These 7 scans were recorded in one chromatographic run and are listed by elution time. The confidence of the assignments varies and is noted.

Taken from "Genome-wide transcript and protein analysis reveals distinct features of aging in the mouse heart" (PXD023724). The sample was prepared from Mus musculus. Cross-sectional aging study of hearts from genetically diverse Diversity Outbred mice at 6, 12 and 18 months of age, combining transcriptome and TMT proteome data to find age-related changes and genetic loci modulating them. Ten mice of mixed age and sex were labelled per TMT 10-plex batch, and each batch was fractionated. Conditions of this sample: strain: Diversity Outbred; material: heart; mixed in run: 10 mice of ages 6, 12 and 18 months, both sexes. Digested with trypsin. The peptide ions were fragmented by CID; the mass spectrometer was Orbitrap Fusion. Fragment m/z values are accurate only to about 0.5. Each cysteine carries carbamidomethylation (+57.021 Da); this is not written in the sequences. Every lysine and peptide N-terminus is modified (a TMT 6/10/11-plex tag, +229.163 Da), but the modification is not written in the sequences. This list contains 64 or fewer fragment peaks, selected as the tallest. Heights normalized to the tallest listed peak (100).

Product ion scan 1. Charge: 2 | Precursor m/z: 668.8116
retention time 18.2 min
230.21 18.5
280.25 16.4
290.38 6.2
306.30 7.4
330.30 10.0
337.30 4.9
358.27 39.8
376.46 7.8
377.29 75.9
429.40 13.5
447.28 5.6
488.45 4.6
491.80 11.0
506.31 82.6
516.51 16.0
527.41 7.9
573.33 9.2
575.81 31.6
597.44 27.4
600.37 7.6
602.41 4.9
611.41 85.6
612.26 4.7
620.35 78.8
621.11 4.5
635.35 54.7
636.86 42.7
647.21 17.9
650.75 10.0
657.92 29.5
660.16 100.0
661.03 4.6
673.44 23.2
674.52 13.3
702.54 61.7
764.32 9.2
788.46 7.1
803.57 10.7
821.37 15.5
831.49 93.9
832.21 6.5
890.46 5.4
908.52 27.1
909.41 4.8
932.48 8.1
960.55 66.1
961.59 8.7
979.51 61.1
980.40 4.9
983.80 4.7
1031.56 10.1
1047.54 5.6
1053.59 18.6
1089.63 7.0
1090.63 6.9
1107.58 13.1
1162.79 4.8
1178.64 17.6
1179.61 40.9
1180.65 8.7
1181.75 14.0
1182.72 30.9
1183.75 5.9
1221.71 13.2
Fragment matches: nothing assigned
Rank 1: unidentified
Precursor neutral mass: 1335.609 Da

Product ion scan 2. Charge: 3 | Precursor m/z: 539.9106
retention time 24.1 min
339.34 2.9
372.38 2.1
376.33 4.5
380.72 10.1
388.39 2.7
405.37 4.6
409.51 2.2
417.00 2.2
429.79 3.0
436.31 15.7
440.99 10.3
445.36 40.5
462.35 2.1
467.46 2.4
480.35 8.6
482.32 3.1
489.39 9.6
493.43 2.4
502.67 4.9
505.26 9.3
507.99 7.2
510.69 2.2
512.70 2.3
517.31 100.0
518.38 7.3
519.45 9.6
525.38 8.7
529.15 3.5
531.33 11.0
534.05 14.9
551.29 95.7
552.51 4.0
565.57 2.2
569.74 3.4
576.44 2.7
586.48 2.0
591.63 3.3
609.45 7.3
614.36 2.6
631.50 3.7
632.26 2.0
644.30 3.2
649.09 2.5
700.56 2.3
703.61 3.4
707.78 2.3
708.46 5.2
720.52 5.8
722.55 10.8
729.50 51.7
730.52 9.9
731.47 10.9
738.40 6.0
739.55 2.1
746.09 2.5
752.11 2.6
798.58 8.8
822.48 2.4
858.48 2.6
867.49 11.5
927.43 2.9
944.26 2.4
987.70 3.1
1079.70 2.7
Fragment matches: 380.72: y(6)^2+, 388.39: b(2), 436.31: y(7)-H2O^2+, 445.36: y(7)^2+, 462.35: y(4)-H2O, 480.35: y(4), 489.39: a(3), 505.26: b(7)^2+, 517.31: b(3), 518.38: b(3) isotope, 534.05: prec-H2O^3+, 551.29: y(9)^2+, 609.45: y(5), 614.36: b(4), 722.55: b(11)^2+, 729.50: b(5), 730.52: b(5) isotope, 858.48: b(6)
Rank 1: TGEPDEEEGTFR with a sodium ion in place of a proton (+21.982 Da) (unlocalised) (0.90)
Species: Mus musculus
Precursor neutral mass: 1616.710 Da

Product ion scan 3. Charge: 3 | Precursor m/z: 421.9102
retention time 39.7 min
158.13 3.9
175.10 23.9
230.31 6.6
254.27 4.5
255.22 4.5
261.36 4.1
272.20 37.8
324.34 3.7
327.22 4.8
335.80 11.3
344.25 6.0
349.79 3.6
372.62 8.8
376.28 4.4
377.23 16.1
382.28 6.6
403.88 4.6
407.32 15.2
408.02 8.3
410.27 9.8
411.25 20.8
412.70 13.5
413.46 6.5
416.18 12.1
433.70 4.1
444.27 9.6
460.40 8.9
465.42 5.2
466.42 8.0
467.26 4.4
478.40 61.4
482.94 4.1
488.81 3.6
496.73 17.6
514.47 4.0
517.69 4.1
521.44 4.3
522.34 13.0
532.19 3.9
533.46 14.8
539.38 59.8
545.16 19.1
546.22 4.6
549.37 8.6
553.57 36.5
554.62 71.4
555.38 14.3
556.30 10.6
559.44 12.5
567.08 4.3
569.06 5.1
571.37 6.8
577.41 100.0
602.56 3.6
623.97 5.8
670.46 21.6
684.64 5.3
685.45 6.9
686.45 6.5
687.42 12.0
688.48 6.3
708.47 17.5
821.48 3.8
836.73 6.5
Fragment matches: 158.13: y(1)-NH3, 175.10: y(1), 272.20: y(2), 344.25: y(5)^2+, 377.23: b(1), 411.25: y(3)-NH3, 416.18: prec-H2O^3+, 444.27: y(7)^2+, 460.40: b(2)-H2O, 478.40: b(2), 496.73: b(6)^2+, 539.38: y(4)-NH3, 545.16: b(7)^2+, 549.37: a(3), 559.44: b(3)-H2O, 577.41: b(3), 687.42: y(5), 688.48: y(5) isotope, 708.47: b(4)
Rank 1: FTVMQRPR (0.99)
Bond coverage: 6 of 7
Species: Mus musculus
Precursor neutral mass: 1262.709 Da
Residues whose order the peaks leave open: Q5-R6

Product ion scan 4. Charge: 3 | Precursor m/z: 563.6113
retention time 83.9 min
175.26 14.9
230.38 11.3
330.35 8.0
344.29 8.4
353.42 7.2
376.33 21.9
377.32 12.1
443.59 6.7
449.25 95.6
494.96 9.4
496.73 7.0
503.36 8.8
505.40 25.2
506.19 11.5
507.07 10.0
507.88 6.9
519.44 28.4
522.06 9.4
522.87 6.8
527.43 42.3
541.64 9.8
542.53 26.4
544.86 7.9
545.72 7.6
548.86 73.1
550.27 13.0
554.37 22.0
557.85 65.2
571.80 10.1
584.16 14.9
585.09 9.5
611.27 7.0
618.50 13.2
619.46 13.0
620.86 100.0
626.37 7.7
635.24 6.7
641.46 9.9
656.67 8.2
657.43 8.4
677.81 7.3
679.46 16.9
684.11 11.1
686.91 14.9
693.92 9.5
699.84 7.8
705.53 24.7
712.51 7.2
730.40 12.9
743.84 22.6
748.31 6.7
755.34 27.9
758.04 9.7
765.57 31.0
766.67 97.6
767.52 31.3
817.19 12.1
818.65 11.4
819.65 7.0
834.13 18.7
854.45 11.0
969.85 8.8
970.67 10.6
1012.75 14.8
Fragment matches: 175.26: y(1), 449.25: y(3), 494.96: b(7)^2+, 505.40: b(2), 557.85: prec-H2O^3+, 620.86: b(9)^2+, 677.81: b(10)^2+, 705.53: b(4), 758.04: b(11)^2+, 818.65: b(5), 819.65: b(5) isotope, 970.67: b(7)-H2O
Rank 1: FQVTIVADDNCR + a sodium ion in place of a proton (+21.982 Da) (site open) (0.90)
Species: Mus musculus
Precursor neutral mass: 1687.812 Da

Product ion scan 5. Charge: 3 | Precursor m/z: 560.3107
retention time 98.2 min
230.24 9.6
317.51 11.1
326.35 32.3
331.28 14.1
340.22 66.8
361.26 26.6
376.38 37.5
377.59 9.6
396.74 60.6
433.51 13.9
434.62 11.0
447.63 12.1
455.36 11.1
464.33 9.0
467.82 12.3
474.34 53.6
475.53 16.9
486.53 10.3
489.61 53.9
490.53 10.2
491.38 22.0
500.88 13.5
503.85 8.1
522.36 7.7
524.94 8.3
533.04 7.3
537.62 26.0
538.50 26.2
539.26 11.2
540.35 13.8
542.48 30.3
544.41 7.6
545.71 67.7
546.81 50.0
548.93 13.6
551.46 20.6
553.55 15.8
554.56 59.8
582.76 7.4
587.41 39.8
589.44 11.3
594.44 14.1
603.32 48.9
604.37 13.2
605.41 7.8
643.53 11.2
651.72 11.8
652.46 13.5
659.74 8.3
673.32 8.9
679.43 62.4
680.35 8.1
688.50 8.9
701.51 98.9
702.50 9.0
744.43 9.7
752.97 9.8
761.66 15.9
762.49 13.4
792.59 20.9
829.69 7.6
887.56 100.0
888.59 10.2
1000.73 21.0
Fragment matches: 340.22: b(4)^2+, 361.26: y(3), 396.74: b(5)^2+, 455.36: b(2), 474.34: y(4), 475.53: y(4) isotope, 489.61: b(6)^2+, 500.88: y(8)^2+, 542.48: b(3), 554.56: prec-H2O^3+, 587.41: y(5), 594.44: b(8)-H2O^2+, 603.32: b(8)^2+, 679.43: b(4), 680.35: b(4) isotope, 688.50: b(10)^2+, 701.51: y(6), 702.50: y(6) isotope, 752.97: b(11)^2+, 792.59: b(5), 887.56: y(7), 888.59: y(7) isotope, 1000.73: y(8)
Rank 1: PQSHLWNLLGER (0.99)
Bond coverage: 10 of 11
Species: Mus musculus
Precursor neutral mass: 1677.910 Da
Residues whose order the peaks leave open: P1-Q2

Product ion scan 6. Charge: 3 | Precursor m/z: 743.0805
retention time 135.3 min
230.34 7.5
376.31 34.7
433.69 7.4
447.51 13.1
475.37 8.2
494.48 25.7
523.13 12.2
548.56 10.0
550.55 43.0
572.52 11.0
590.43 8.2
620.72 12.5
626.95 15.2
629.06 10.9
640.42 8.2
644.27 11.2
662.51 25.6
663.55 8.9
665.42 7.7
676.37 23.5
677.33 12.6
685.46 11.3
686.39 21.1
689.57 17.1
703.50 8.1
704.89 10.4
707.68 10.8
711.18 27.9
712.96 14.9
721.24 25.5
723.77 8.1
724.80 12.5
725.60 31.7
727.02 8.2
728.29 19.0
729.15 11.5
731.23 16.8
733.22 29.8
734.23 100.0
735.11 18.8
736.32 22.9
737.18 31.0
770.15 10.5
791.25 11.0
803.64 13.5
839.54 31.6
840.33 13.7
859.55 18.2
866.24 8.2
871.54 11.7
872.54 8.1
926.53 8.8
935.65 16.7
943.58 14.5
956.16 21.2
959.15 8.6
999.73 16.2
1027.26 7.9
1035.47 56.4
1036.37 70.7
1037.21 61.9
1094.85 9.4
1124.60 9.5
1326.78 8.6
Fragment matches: 376.31: y(1), 550.55: y(3), 572.52: b(4)-H2O, 590.43: b(4), 689.57: b(5), 712.96: y(12)^2+, 737.18: prec-H2O^3+, 770.15: y(13)^2+, 803.64: b(6), 839.54: b(15)^2+, 926.53: b(17)^2+ or y(7)-NH3, 943.58: y(7), 956.16: y(17)^2+
Rank 1: STTAVNLALALAANDSSK and a sodium ion in place of a proton (+21.982 Da), position not fixed by the fragments (0.90)
Species: Mus musculus
Precursor neutral mass: 2226.220 Da

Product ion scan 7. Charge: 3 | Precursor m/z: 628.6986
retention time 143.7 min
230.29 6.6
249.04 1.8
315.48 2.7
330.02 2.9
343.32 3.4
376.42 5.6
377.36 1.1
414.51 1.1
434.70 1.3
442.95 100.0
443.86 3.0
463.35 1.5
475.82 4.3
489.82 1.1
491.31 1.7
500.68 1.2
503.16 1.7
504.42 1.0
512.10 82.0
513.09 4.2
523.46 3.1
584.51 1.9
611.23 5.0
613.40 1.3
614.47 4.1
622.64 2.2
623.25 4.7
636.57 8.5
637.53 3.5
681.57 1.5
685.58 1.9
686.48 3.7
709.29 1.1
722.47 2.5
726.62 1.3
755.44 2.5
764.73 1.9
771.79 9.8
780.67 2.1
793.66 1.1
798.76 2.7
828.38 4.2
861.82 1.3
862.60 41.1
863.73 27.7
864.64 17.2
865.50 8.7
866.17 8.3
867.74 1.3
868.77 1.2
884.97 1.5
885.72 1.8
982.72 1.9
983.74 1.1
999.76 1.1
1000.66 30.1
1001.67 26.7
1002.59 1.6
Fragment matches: 315.48: a(1), 343.32: b(1), 376.42: y(1), 377.36: y(1) isotope, 442.95: y(5)^2+, 523.46: y(2), 636.57: y(3), 637.53: y(3) isotope, 686.48: y(10)^2+, 771.79: y(12)^2+, 780.67: b(6)-H2O, 798.76: b(6), 1000.66: b(8)
Rank 1: IVAATLSDPELFK and a sodium ion in place of a proton (+21.982 Da), position not fixed by the fragments (0.90)
Species: Mus musculus
Precursor neutral mass: 1883.074 Da